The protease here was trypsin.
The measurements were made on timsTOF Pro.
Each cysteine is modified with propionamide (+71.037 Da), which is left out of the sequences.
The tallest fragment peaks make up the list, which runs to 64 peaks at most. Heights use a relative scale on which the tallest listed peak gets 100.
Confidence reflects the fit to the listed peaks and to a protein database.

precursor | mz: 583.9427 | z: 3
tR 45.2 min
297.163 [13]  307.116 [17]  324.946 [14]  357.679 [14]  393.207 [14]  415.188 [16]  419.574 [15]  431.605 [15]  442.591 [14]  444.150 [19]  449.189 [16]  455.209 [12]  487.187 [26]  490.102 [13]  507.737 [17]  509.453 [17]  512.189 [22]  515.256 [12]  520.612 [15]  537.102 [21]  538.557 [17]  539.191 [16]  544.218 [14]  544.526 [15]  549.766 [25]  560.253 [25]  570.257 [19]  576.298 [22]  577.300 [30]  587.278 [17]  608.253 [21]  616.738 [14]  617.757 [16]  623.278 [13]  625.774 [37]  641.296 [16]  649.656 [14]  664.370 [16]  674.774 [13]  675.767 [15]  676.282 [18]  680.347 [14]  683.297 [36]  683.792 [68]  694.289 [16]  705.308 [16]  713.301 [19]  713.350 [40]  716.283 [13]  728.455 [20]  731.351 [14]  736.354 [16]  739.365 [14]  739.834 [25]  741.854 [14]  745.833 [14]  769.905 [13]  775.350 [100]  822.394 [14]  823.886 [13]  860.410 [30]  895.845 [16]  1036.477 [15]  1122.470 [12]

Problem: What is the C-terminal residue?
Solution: R = arginine.

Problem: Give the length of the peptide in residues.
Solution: Peptide length = 14 residues.

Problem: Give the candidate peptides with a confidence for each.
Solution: SIAIDDCTFHQCVR
Conf.: 0.99

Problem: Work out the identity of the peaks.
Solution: 576.30 -> y4 | 713.35 -> y5 | 860.41 -> y6 | 625.77 -> y9^2 | 683.30 -> y10^2 | 739.83 -> y11^2 | 775.35 -> y12^2 | 674.77 -> y10-17^2

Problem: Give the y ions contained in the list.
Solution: y4, y5, y6, y9, y10, y11 and y12.